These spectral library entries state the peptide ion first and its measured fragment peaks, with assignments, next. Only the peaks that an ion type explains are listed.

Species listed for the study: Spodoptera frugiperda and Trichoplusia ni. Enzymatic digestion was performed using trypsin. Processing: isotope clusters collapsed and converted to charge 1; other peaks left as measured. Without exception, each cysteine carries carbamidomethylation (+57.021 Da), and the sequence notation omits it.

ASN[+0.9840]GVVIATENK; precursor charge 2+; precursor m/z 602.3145
- 129.102 7 <y(1)-H2O>
- 131.082 8 <a(2)>
- 141.065 4 <b(2)-H2O>
- 157.097 3 <GV internal>
- 159.076 15 <b(2)>
- 244.131 5 <y(2)-NH3>
- 260.088 15 <SN[+0.9840]G internal>
- 261.157 21 <y(2)>
- 272.125 16 <N[+0.9840]GV internal>
- 331.125 13 <b(4)>
- 359.155 5 <SN[+0.9840]GV internal>
- 372.187 6 <y(3)-H2O>
- 390.199 4 <y(3)>
- 402.197 17 <a(5)>
- 412.183 13 <b(5)-H2O>
- 430.191 7 <b(5)>
- 491.246 18 <y(4)>
- 529.264 5 <b(6)>
- 562.286 54 <y(5)>
- 675.369 65 <y(6)>
- 756.436 4 <y(7)-H2O>
- 774.436 100 <y(7)>
- 873.510 6 <y(8)>
- 930.529 16 <y(9)>
- 1045.555 17 <y(10)>
Posterior probability: 99%

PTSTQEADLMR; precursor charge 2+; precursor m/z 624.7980
- 171.113 29 <a(2)>
- 175.119 5 <y(1)>
- 181.098 5 <b(2)-H2O>
- 199.108 22 <b(2)>
- 230.113 3 <TQ internal>
- 268.129 6 <b(3)-H2O>
- 286.140 3 <b(3)>
- 306.162 3 <y(2)>
- 419.243 22 <y(3)>
- 605.309 24 <y(5)>
- 734.349 23 <y(6)>
- 963.453 23 <y(8)>
- 1050.488 100 <y(9)>
- 1151.531 64 <y(10)>
Posterior probability: 99%

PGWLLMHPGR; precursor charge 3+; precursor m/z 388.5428
- 127.087 7 <a(2)>
- 155.081 8 <b(2)>
- 159.092 29 <immonium W>
- 165.101 7 <y(3)^2>
- 175.120 69 <y(1)>
- 216.113 12 <GW-CO internal>
- 232.141 11 <y(2)>
- 233.630 13 <y(4)^2>
- 244.108 54 <GW internal>
- 312.168 13 <y(3)-NH3>
- 329.195 100 <y(3)>
- 341.162 24 <b(3)>
- 355.692 8 <y(6)^2>
- 357.192 25 <GWL internal>
- 454.246 23 <b(4)>
- 466.252 30 <y(4)>
- 597.295 57 <y(5)>
- 710.379 49 <y(6)>
- 823.467 32 <y(7)>
Posterior probability: 99%

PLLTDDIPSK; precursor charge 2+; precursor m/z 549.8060
- 129.102 4 <y(1)-H2O>
- 130.087 3 <y(1)-NH3>
- 147.113 7 <y(1)>
- 157.098 2 <PS-CO internal>
- 183.150 68 <a(2)>
- 185.092 4 <PS internal>
- 187.145 1 <LT-CO internal>
- 199.181 3 <LL-CO internal>
- 211.144 44 <b(2)>
- 215.139 3 <LT internal>
- 216.135 3 <y(2)-H2O>
- 227.176 2 <LL internal>
- 234.145 11 <y(2)>
- 313.187 8 <y(3)-H2O>
- 324.229 8 <b(3)>
- 330.166 1 <LTD internal>
- 331.198 100 <y(3)>
- 332.109 10 <TDD internal>
- 344.146 1 <DDI internal>
- 407.266 1 <b(4)-H2O>
- 425.275 3 <b(4)>
- 444.282 16 <y(4)>
- 445.194 18 <LTDD internal>
- 559.308 7 <y(5)>
- 637.319 3 <b(6)-H2O>
- 655.331 14 <b(6)>
- 674.336 8 <y(6)>
- 740.421 3 <a(7)>
- 750.402 2 <b(7)-H2O>
- 757.376 2 <y(7)-H2O>
- 768.416 3 <b(7)>
- 775.384 32 <y(7)>
- 870.457 5 <y(8)-H2O>
- 888.469 53 <y(8)>
- 983.544 2 <y(9)-H2O>
- 1001.553 24 <y(9)>
- 1098.606 8 <parent>
Posterior probability: 99%

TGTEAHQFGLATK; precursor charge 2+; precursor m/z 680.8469
- 129.102 39 <y(1)-H2O>
- 130.086 29 <y(1)-NH3>
- 131.081 5 <a(2)>
- 147.113 57 <y(1)>
- 159.076 27 <b(2)>
- 209.105 7 <AH internal>
- 230.151 10 <y(2)-H2O>
- 231.099 8 <TE internal>
- 242.113 9 <b(3)-H2O>
- 248.161 77 <y(2)>
- 260.125 22 <b(3)>
- 266.126 7 <HQ internal>
- 319.199 38 <y(3)>
- 337.162 6 <AHQ internal>
- 371.158 20 <b(4)-H2O>
- 442.192 18 <b(5)-H2O>
- 451.248 28 <y(8)^2>
- 460.204 7 <b(5)>
- 486.771 6 <y(9)^2>
- 489.301 22 <y(5)>
- 542.280 6 <y(10)-H2O^2>
- 551.290 8 <y(10)^2>
- 569.266 29 <a(6)>
- 579.257 9 <b(6)-H2O>
- 593.308 7 <y(11)-NH3^2>
- 597.262 25 <b(6)>
- 621.320 11 <y(12)-H2O^2>
- 630.328 21 <y(12)^2>
- 636.375 51 <y(6)>
- 671.848 39 <parent-H2O^2>
- 672.341 23 <parent-NH3^2>
- 725.328 29 <b(7)>
- 746.417 8 <y(7)-H2O>
- 747.409 20 <y(7)-NH3>
- 764.431 51 <y(7)>
- 872.395 24 <b(8)>
- 883.483 17 <y(8)-H2O>
- 901.493 100 <y(8)>
- 911.403 9 <b(9)-H2O>
- 929.411 47 <b(9)>
- 972.527 42 <y(9)>
- 1042.494 64 <b(10)>
- 1113.538 64 <b(11)>
- 1196.578 21 <b(12)-H2O>
- 1202.625 34 <y(11)>
Posterior probability: 99%

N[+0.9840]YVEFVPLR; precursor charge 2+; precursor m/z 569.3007
- 136.076 5 <immonium Y>
- 175.119 6 <y(1)>
- 201.124 5 <VE-CO internal>
- 211.145 2 <PL internal>
- 229.118 10 <VE internal>
- 251.103 82 <a(2)>
- 277.118 2 <EF internal>
- 279.098 46 <b(2)>
- 368.229 12 <y(3)-NH3>
- 376.188 4 <VEF internal>
- 378.167 9 <b(3)>
- 385.256 29 <y(3)>
- 484.324 19 <y(4)>
- 631.393 59 <y(5)>
- 742.426 8 <y(6)-H2O>
- 760.436 100 <y(6)>
- 859.504 52 <y(7)>
Posterior probability: 98%